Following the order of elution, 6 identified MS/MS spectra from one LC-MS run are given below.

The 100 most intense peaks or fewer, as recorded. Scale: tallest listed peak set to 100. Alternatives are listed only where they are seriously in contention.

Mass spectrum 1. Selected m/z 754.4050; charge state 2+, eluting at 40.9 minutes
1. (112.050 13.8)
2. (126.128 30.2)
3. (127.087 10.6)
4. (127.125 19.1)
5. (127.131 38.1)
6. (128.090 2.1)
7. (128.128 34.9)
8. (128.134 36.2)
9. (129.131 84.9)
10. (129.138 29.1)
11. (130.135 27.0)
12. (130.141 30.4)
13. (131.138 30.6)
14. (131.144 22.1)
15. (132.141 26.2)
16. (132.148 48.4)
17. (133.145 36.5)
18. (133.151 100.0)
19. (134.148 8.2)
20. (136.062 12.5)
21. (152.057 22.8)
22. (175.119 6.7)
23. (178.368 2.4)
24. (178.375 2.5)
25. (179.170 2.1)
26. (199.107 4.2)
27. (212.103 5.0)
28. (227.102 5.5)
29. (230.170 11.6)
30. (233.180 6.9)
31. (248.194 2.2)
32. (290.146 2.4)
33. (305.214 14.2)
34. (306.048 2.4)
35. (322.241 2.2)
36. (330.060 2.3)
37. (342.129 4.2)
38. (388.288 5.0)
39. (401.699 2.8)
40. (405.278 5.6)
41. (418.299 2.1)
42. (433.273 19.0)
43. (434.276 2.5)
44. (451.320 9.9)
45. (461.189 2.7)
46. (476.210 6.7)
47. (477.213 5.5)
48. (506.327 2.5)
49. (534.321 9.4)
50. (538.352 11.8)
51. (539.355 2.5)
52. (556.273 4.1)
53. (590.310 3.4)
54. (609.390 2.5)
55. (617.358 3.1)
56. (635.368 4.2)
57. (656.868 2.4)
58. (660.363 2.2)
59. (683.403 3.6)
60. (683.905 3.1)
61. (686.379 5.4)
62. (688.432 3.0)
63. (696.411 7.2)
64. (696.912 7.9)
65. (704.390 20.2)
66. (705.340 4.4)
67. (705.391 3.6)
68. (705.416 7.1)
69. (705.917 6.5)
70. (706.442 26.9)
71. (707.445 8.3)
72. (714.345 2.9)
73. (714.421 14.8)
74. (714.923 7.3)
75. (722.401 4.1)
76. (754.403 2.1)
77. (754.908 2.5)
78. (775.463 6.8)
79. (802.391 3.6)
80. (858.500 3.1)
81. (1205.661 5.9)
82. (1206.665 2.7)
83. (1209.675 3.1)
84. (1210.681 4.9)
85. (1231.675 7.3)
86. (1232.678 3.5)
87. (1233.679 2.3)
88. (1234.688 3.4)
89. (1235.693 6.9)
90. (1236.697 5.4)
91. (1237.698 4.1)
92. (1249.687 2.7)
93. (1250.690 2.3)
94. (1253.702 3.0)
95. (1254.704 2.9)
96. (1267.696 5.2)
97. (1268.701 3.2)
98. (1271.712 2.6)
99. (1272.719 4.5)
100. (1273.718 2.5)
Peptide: (tmtpro)-QTTS(ph)PASK(tmtpro)
Confidence: 0.99
Formula: C49[13C]14H109N12[15N]4O23P; Error: +0.9 ppm
Explained peaks:
126.13,reporter
127.13,reporter
127.13,reporter
128.13,reporter
128.13,reporter
129.13,reporter
129.14,reporter
130.14,reporter
130.14,reporter
131.14,reporter
131.14,reporter
132.14,reporter
132.15,reporter
133.15,reporter
133.15,reporter
134.15,reporter
305.21,tag ion
405.28,a1
433.27,b1
434.28,b1 isotope
451.32,y1
506.33,a2
534.32,b2
538.35,y2
539.36,y2 isotope
609.39,y3
617.36,b3-H2O
635.37,b3
688.43,y4-H2O
704.39,b4-H3PO4
705.39,b4-H3PO4 isotope
705.42,precursor-H3PO4^2+
705.92,precursor-H3PO4^2+ isotope
706.44,y4
707.45,y4 isotope
754.40,precursor^2+
754.91,precursor^2+ isotope
775.46,y5-H3PO4

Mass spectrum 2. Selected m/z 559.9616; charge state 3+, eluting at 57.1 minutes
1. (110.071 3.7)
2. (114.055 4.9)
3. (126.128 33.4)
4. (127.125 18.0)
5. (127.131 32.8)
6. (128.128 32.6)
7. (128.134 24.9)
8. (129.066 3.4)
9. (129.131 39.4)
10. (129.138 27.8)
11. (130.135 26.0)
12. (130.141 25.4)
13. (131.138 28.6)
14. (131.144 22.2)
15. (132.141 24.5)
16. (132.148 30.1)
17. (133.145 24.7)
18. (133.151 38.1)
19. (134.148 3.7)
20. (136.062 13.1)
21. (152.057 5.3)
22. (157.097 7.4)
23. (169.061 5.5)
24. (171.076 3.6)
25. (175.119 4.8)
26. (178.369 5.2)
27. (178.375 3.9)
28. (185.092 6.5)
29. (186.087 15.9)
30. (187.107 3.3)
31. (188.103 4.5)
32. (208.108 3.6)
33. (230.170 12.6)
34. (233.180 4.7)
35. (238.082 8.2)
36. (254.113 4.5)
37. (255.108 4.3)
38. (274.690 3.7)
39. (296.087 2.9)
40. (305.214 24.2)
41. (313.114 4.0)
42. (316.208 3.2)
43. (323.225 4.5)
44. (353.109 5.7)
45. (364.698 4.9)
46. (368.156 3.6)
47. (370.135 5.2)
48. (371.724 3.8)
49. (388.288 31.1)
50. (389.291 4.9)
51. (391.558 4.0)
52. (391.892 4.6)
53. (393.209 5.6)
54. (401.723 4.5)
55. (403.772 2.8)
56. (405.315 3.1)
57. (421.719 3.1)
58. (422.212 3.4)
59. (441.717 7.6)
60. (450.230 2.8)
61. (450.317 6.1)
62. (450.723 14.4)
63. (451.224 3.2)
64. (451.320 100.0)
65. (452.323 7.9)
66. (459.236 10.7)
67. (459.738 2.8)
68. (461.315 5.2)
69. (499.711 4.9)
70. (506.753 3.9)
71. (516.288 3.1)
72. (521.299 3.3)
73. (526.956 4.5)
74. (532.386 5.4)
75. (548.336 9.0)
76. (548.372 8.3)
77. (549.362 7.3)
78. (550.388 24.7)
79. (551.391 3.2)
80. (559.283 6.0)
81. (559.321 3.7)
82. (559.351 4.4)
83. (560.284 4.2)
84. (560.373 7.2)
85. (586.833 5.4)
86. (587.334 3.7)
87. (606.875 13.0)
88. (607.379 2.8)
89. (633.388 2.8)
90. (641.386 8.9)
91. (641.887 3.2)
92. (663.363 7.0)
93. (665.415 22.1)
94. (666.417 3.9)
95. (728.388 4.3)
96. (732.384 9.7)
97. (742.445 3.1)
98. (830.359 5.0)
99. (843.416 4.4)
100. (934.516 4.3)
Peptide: (ac)-AGQS(ph)DK(tmtpro)DVK(tmtpro)
Confidence: 0.99
Formula: C56[13C]14H119N14[15N]4O26P; Error: -0.1 ppm
Explained peaks:
114.06,b1
126.13,reporter
127.13,reporter
127.13,reporter
128.13,reporter
128.13,reporter
129.13,reporter
129.14,reporter
130.14,reporter
130.14,reporter
131.14,reporter
131.14,reporter
132.14,reporter
132.15,reporter
133.15,reporter
133.15,reporter
134.15,reporter
171.08,b2
305.21,tag ion
368.16,b4-H3PO4
451.32,y1
452.32,y1 isotope
549.36,y4^2+
550.39,y2
551.39,y2 isotope
606.88,y5^2+
607.38,y5^2+ isotope
641.39,y6-H3PO4^2+
641.89,y6-H3PO4^2+ isotope
663.36,DK(tmtpro)D internal
665.42,y3
666.42,y3 isotope
830.36,S(ph)DK(tmtpro)D internal

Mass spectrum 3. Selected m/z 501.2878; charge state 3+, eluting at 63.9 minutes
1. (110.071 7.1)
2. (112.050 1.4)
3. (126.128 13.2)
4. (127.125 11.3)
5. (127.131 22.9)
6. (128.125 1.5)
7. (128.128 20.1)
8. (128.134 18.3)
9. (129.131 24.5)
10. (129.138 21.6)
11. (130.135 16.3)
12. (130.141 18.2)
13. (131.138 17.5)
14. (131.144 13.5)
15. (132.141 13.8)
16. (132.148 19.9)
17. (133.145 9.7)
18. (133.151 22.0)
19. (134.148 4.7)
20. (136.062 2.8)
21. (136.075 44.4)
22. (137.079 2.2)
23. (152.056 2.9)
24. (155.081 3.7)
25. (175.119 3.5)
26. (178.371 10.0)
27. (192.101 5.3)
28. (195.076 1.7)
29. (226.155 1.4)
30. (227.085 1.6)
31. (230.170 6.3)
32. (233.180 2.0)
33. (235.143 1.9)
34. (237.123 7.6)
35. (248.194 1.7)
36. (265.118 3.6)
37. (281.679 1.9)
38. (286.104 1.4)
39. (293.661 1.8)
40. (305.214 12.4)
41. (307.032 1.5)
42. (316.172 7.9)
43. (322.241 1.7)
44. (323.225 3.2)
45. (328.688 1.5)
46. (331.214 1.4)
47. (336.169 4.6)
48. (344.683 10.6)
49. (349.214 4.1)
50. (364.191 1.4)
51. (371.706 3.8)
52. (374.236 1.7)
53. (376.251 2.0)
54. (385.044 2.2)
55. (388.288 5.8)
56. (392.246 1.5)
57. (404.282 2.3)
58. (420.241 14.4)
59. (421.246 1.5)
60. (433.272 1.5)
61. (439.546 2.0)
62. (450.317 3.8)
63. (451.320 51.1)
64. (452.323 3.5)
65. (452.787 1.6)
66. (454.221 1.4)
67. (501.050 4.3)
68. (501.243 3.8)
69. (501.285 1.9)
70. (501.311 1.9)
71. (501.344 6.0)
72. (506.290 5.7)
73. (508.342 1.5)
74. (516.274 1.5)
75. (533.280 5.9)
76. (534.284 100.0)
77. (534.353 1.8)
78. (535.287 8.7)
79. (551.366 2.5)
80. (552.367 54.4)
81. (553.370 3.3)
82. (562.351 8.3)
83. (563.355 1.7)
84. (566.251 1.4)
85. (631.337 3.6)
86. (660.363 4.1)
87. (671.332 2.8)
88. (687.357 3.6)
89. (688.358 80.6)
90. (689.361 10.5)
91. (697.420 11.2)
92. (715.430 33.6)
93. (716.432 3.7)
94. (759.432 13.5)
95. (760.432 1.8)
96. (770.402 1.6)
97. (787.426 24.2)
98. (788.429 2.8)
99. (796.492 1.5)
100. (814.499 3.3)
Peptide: (tmtpro)-DNPGVYTK(tmtpro)
Confidence: 0.99
Formula: C55[13C]14H110N12[15N]4O20; Error: -1.2 ppm
Explained peaks:
126.13,reporter
127.13,reporter
127.13,reporter
128.13,reporter
128.13,reporter
128.13,reporter
129.13,reporter
129.14,reporter
130.14,reporter
130.14,reporter
131.14,reporter
131.14,reporter
132.14,reporter
132.15,reporter
133.15,reporter
133.15,reporter
134.15,reporter
136.08,imm. Y
137.08,imm. Y isotope
155.08,PG internal
237.12,YT-CO internal
265.12,YT internal
305.21,tag ion
349.21,y3-H2O^2+
392.25,a1
420.24,b1
421.25,b1 isotope
451.32,y1
452.32,y1 isotope
501.29,precursor^3+
506.29,a2
516.27,b2-H2O
534.28,b2
534.35,y2-H2O
535.29,b2 isotope
552.37,y2
553.37,y2 isotope
631.34,b3
660.36,a4
671.33,b4-NH3
688.36,b4
689.36,b4 isotope
697.42,y3-H2O
715.43,y3
716.43,y3 isotope
759.43,a5
760.43,a5 isotope
770.40,b5-NH3
787.43,b5
788.43,b5 isotope
796.49,y4-H2O
814.50,y4

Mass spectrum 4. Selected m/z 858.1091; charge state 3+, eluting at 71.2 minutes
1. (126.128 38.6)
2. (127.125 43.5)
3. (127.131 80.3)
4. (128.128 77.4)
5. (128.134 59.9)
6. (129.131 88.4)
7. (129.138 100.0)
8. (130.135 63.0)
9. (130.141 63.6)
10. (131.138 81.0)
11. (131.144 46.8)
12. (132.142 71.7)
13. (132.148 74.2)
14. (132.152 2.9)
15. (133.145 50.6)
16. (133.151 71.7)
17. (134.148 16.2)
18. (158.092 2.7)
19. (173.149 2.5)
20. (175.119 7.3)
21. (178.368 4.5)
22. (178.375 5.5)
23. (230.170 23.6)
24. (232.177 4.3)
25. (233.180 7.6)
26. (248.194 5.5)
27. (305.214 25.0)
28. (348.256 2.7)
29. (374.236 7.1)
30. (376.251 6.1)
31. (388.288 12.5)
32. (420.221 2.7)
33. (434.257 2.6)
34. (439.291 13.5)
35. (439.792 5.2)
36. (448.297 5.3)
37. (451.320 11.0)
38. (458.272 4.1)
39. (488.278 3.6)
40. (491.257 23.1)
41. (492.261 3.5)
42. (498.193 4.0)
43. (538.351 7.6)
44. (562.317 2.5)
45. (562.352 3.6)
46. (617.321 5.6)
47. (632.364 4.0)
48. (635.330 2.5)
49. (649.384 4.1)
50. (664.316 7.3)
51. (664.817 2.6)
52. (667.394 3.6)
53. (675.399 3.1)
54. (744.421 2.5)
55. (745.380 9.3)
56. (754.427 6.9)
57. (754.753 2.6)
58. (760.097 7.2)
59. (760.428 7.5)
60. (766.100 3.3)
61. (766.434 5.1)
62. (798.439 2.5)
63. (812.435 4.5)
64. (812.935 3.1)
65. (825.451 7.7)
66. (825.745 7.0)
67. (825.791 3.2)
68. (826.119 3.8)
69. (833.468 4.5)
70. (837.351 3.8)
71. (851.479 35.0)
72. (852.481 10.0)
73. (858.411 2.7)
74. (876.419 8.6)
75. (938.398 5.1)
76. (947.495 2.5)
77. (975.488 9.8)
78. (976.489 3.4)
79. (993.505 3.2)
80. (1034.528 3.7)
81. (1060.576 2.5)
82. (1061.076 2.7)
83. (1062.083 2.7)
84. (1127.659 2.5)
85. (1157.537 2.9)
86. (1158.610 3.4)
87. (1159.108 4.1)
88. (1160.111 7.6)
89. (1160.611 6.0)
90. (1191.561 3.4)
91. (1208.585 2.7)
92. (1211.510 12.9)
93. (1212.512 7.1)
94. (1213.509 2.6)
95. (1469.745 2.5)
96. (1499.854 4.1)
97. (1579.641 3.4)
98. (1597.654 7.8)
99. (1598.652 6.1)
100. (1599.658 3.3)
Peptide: (tmtpro)-S(ph)NEQMVSEK(tmtpro)PSESK(tmtpro)
Confidence: 0.99
Formula: C87[13C]21H182N21[15N]6O39PS; Error: -0.7 ppm
Explained peaks:
126.13,reporter
127.13,reporter
127.13,reporter
128.13,reporter
128.13,reporter
129.13,reporter
129.14,reporter
130.14,reporter
130.14,reporter
131.14,reporter
131.14,reporter
132.14,reporter
132.15,reporter
132.15,reporter
133.15,reporter
133.15,reporter
134.15,reporter
305.21,tag ion
451.32,y1
488.28,b2-H3PO4
538.35,y2
617.32,b3-H3PO4
649.38,y3-H2O
667.39,y3
745.38,b4-H3PO4
754.43,y4
812.44,b9-H3PO4^2+
812.94,b9-H3PO4^2+ isotope
825.45,precursor-H3PO4^3+
825.79,precursor-H3PO4^3+ isotope
826.12,precursor-H3PO4^3+ 2nd isotope
833.47,y5-H2O
851.48,y5
852.48,y5 isotope
876.42,b5-H3PO4
975.49,b6-H3PO4
976.49,b6-H3PO4 isotope
1191.56,b8-H3PO4
1499.85,y8

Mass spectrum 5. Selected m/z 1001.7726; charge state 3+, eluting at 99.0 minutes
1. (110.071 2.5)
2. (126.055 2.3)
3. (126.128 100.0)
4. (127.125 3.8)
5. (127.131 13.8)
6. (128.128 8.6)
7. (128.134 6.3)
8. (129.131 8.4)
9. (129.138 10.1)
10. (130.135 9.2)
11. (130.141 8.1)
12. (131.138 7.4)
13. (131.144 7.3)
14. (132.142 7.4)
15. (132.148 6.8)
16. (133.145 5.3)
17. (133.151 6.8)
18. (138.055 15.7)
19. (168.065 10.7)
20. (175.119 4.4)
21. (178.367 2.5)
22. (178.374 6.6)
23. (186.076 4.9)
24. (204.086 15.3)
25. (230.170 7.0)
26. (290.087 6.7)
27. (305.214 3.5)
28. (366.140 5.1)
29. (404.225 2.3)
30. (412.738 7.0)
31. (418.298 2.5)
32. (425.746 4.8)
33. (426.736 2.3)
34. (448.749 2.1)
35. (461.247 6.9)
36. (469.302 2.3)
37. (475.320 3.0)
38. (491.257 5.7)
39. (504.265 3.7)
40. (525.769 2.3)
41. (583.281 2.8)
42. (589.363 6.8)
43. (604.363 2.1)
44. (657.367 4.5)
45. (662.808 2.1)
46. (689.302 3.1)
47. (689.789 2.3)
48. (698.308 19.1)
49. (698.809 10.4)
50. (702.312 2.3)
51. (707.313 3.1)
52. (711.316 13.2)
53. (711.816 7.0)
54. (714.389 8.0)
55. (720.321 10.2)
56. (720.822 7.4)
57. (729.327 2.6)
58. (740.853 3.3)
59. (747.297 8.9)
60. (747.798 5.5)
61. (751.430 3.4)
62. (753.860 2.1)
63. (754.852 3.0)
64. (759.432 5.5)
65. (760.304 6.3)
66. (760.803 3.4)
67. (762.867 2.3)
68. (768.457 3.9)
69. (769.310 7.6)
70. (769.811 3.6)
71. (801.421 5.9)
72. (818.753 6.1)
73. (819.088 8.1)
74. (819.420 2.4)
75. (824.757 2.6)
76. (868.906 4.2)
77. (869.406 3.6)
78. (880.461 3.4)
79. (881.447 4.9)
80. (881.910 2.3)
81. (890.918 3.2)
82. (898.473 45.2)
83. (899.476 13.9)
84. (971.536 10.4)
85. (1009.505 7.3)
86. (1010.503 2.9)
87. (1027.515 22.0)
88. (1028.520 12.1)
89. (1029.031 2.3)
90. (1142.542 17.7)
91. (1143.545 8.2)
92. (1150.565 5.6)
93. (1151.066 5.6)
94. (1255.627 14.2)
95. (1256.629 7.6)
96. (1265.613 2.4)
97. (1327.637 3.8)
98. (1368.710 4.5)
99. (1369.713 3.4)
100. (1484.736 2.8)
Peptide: (tmtpro)-GLNTS(ph)HES(ph)DDDILDEPSGPVGTQR
Confidence: 0.95
Formula: C111[13C]7H190N32[15N]2O53P2; Error: +3.0 ppm
Explained peaks:
110.07,imm. H
126.13,reporter
127.13,reporter
127.13,reporter
128.13,reporter
128.13,reporter
129.13,reporter
129.14,reporter
130.14,reporter
130.14,reporter
131.14,reporter
131.14,reporter
132.14,reporter
132.15,reporter
133.15,reporter
133.15,reporter
175.12,y1
305.21,tag ion
404.23,y3
448.75,b6-H3PO4^2+
461.25,y4
475.32,b2
589.36,b3
657.37,y6
714.39,y7
759.43,b5-H3PO4
769.31,b11-H3PO4^2+
769.81,b11-H3PO4^2+ isotope
801.42,y8
880.46,y9-H2O
881.45,y9-NH3
898.47,y9
899.48,y9 isotope
1009.51,y10-H2O
1010.50,y10-H2O isotope
1027.52,y10
1028.52,y10 isotope
1142.54,y11
1143.55,y11 isotope
1255.63,y12
1256.63,y12 isotope
1368.71,y13
1369.71,y13 isotope

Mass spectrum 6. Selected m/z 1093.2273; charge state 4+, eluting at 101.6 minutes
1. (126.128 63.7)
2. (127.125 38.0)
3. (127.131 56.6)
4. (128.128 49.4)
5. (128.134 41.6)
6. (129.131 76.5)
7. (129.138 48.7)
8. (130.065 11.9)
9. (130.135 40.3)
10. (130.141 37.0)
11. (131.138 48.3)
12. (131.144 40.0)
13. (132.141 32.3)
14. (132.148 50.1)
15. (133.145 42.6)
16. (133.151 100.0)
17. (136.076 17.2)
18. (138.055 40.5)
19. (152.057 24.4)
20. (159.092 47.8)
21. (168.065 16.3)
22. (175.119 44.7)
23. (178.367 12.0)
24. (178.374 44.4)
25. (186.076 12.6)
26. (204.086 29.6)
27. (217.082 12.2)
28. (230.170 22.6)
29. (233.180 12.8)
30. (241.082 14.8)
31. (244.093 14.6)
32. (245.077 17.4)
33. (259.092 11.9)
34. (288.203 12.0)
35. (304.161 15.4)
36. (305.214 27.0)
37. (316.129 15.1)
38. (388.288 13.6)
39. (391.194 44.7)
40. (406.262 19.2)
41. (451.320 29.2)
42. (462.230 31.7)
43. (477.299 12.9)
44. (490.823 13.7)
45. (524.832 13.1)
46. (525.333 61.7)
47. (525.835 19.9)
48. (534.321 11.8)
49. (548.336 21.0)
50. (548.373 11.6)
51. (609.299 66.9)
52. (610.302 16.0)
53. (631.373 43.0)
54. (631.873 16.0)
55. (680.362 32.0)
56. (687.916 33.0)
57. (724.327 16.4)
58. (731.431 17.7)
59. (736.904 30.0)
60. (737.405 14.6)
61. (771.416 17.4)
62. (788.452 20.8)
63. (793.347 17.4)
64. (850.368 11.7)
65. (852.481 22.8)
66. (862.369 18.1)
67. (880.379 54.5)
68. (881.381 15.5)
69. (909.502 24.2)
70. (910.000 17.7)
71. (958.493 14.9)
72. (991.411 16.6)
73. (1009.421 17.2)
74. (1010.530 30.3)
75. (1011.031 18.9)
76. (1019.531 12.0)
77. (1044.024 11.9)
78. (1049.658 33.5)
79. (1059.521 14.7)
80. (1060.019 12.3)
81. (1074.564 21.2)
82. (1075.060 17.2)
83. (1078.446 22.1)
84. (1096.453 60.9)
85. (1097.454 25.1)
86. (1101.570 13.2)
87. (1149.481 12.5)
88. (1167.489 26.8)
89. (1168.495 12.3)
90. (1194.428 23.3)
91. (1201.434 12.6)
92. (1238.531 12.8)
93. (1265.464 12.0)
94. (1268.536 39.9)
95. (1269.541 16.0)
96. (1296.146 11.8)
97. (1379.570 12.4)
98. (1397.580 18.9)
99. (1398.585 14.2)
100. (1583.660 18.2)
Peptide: (tmtpro)-TAAK(tmtpro)S(ph)PDLSNQNSDQANEEWETASESS(ph)DFASER
Confidence: 0.95
Formula: C162[13C]14H273N45[15N]4O76P2; Error: -0.7 ppm
Explained peaks:
126.13,reporter
127.13,reporter
127.13,reporter
128.13,reporter
128.13,reporter
129.13,reporter
129.14,reporter
130.14,reporter
130.14,reporter
131.14,reporter
131.14,reporter
132.14,reporter
132.15,reporter
133.15,reporter
133.15,reporter
159.09,imm. W
175.12,y1
217.08,SE internal
241.08,EE-H2O internal
244.09,DQ internal
259.09,EE internal
304.16,y2
305.21,tag ion
316.13,EW internal
391.19,y3
406.26,b1
462.23,y4
477.30,b2
490.82,b4^2+
525.33,b5-H3PO4^2+
525.84,b5-H3PO4^2+ isotope
548.34,b3
609.30,y5
610.30,y5 isotope
631.37,b7-H3PO4^2+
631.87,b7-H3PO4^2+ isotope
680.36,b7^2+
687.92,b8-H3PO4^2+
724.33,y6
731.43,b9-H3PO4^2+
736.90,b8^2+
737.41,b8^2+ isotope
771.42,b9-H2O^2+
788.45,b10-H3PO4^2+
793.35,y7-H3PO4
852.48,b11-H3PO4^2+
880.38,y8-H3PO4
881.38,y8-H3PO4 isotope
909.50,b12-H3PO4^2+
910.00,b12-H3PO4^2+ isotope
958.49,b12^2+
1009.42,y9-H3PO4
1010.53,b14-H3PO4^2+
1011.03,b14-H3PO4^2+ isotope
1049.66,b5-H3PO4
1059.52,b14^2+
1060.02,b14^2+ isotope
1074.56,b15-H3PO4^2+
1075.06,b15-H3PO4^2+ isotope
1096.45,y10-H3PO4
1097.45,y10-H3PO4 isotope
1167.49,y11-H3PO4
1168.50,y11-H3PO4 isotope
1194.43,y10
1265.46,y11
1268.54,y12-H3PO4
1269.54,y12-H3PO4 isotope
1296.15,b19-H3PO4^2+
1397.58,y13-H3PO4
1398.59,y13-H3PO4 isotope
1583.66,y14-H3PO4

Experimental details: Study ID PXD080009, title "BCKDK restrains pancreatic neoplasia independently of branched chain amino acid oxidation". Origin (species): Mus musculus. Mouse pancreas tissue from a KRAS G12D PanIN model was analysed to study the role of BCKDK and BCKDH complex loss in pancreatic neoplasia. Phosphopeptides were enriched and quantified with TMT 16-plex labelling. Recorded for this sample: material: pancreas tissue; extract: phosphopeptide enrichment (Fe-NTA). Protease: trypsin. Spectra from Orbitrap Fusion Lumos, fragmentation method HCD.